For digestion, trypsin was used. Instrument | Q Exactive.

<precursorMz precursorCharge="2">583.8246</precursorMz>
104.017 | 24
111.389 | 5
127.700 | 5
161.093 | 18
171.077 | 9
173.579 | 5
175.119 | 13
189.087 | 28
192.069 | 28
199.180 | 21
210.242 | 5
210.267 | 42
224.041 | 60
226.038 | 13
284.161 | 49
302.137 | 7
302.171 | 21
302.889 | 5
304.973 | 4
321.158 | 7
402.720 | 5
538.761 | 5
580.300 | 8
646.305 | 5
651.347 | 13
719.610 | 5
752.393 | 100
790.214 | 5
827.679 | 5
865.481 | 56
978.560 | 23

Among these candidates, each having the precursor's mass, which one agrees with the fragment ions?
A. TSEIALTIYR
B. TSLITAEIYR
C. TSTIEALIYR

Chosen: B (TSLITAEIYR). b and y ions with a match: 3 for A, 7 for B and 3 for C.

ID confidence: secure
Peak labels:
mz,ion
752.393,y6
865.481,y7
284.161,b3-H2O
189.087,b2
978.560,y8
302.171,b3
161.093,a2
175.119,y1
651.347,y5
171.077,b2-H2O
321.158,y2-NH3
302.137,int(TAE)